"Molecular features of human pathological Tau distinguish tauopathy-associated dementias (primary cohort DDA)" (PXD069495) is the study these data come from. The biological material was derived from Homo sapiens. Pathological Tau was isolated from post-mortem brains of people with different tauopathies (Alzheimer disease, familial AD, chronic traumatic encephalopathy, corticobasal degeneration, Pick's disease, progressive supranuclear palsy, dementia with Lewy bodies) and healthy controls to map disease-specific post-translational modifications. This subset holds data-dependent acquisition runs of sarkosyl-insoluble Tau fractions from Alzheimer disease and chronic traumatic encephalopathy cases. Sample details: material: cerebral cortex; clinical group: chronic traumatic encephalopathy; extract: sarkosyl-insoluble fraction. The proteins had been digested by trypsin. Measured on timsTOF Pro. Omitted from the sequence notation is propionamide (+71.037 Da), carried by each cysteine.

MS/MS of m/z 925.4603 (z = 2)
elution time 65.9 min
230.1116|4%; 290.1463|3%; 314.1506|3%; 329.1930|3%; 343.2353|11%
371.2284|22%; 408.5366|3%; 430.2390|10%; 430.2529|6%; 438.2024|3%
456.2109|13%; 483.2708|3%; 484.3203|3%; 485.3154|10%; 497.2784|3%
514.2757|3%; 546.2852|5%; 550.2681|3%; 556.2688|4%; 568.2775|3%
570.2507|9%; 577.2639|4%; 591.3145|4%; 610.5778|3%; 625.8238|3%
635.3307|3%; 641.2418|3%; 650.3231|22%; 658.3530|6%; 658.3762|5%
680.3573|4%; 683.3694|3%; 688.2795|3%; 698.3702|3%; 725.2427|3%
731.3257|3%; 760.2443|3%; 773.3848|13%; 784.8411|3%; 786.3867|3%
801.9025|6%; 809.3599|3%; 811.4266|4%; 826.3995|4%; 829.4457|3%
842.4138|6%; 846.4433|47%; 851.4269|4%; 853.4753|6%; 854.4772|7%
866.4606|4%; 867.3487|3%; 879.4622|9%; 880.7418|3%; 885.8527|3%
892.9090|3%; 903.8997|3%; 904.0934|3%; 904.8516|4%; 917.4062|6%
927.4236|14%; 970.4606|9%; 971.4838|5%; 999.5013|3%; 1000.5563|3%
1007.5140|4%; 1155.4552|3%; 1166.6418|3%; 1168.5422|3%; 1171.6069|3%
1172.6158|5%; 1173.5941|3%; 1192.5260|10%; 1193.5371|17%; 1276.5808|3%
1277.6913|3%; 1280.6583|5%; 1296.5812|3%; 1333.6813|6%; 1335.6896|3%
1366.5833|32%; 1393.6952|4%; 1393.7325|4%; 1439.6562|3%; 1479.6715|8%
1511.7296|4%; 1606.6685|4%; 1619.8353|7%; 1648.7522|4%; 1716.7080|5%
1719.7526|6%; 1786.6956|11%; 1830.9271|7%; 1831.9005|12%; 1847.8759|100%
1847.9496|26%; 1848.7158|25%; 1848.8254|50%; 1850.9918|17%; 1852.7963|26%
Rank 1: SLGLICDGCPVGYTGPR - 0.99
Mods: only the fixed ones | Calculated monoisotopic mass: 1848.8862 Da | Mass error: +10.7 ppm | Matched intensity: 23% | Bonds covered: 8 of 16 | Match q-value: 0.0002 | Species: Homo sapiens
Annotated peaks: y3 (329.1930) | a4 (343.2353) | b4 (371.2284) | y4 (430.2390) | y6 (650.3231) | b6 (658.3530) | y13-H2O^2+ (731.3257) | b7 (773.3848) | y8 (846.4433) | y11 (1192.5260) | y12 (1366.5833) | y13 (1479.6715)